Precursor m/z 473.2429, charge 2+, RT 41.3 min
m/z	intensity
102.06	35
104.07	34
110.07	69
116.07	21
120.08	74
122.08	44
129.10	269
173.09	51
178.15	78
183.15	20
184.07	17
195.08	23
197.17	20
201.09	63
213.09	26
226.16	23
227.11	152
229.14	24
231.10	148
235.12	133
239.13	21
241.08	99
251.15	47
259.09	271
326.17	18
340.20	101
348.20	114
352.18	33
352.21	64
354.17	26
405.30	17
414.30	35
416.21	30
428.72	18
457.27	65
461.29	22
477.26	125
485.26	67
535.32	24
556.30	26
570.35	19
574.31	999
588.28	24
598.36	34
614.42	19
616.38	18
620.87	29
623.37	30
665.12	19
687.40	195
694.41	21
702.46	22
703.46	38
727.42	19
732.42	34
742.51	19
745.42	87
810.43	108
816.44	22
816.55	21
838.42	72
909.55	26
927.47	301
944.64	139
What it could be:
1. EELPHIHA [99%]
PTMs: none; Calculated mass: 944.4716 Da; Precursor error: -0.4 ppm; Matched intensity: 57%; Cleavages seen: 7 of 7; Neutral mass: 944.471 Da; Order not fixed by the main ion series: none
Ions assigned: y2 = 227.11 | y3 = 340.20 | y4 = 477.26 | y4^2+ = 239.13 | y5 = 574.31 | y6 = 687.40 | y7 = 816.44 | b2 = 259.09 | b7^2+ = 428.72 | b2-H2O = 241.08 | b3-H2O = 354.17 | b5-H2O = 588.28 | b7-H2O = 838.42 | a1 = 102.06 | a2 = 231.10 | internal-PH = 235.12 | internal-HI = 251.15 | internal-LPH = 348.20 | internal-LPHI = 461.29 | internal-PHIH = 485.26 | Imm-H = 110.07

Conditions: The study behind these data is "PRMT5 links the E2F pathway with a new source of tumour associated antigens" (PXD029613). Sample organism: Homo sapiens. Sample conditions: strain: HCT116; material: colon cancer cells. Data were acquired on peptides that had not been treated with a protease. Acquisition was done on Orbitrap Fusion Lumos.